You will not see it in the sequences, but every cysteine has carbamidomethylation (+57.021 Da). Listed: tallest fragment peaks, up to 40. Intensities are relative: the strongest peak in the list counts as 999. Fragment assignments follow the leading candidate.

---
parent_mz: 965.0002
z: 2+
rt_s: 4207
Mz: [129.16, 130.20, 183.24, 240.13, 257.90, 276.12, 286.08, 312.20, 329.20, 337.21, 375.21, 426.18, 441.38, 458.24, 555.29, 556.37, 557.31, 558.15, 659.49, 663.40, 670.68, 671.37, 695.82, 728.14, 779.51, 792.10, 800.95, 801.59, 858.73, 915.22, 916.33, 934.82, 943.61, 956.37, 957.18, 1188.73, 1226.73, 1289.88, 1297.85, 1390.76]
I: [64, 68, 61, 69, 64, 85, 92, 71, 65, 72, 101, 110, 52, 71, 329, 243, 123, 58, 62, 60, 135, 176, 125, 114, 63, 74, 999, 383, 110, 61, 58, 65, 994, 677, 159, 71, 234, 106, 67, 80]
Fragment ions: 276.12 -> y2; 1188.73 -> y10; 1289.88 -> y11; 1390.76 -> y12; 695.82 -> y12++; 800.95 -> y14++; 858.73 -> y15++; 915.22 -> y16++; 329.20 -> b3; 426.18 -> b4; 129.16 -> y1-H2O; 130.20 -> y1-NH3; 792.10 -> y14-H2O++; 312.20 -> b3-NH3; 956.37 -> prec-H2O++
Interpretation: (+43.01)-GLDPITTGQLTRDEIEK - moderate

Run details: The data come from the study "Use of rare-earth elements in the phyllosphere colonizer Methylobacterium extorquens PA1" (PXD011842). Material from Methylorubrum extorquens PA1 was analysed. Recorded for this sample: strain: PA1; material: bacterial cells. Digestion was done with trypsin. The instrument in this experiment was Orbitrap Fusion; ions were fragmented by HCD. Fragments were measured at unit resolution, so match them within 0.5 m/z.